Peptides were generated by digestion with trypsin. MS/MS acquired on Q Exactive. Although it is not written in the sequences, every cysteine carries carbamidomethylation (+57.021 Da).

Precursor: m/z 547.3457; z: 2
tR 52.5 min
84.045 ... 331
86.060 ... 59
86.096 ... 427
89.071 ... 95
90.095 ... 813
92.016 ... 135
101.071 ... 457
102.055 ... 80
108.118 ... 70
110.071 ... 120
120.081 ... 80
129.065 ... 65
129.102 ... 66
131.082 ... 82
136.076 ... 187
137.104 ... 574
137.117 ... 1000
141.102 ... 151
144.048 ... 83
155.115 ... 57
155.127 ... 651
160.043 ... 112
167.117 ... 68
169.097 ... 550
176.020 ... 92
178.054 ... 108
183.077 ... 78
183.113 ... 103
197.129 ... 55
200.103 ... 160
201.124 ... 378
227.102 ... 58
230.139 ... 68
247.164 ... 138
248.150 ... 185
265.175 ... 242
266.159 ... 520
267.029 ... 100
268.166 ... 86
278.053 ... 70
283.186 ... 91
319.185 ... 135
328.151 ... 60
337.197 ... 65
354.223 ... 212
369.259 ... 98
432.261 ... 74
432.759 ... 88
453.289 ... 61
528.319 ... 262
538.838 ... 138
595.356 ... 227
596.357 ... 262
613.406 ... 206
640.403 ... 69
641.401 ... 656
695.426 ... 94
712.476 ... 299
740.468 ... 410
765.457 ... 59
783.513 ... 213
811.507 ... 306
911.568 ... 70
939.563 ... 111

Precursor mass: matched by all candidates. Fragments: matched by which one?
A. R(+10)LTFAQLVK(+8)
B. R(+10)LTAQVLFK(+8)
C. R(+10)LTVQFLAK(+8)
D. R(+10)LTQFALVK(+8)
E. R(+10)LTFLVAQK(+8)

E, that is, R(+10)LTFLVAQK(+8). Count of matched b and y ions: 3 for A, 2 for B, 2 for C, 2 for D and 9 for E.

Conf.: almost certain
Peak labels: y1 155.127, y2 283.186, y3 354.223, y4 453.289, b4 528.319, b5 641.401, b6 740.468, b7 811.507, b8 939.563, y1-H2O 137.117, y2-H2O 265.175, y2-NH3 266.159, y3-NH3 337.197, a5 613.406, a6 712.476, a7 783.513, a8 911.568, precursor-NH3 2+ 538.838, immonium Q-NH3 84.045, immonium L/I 86.096, immonium Q 101.071, immonium F 120.081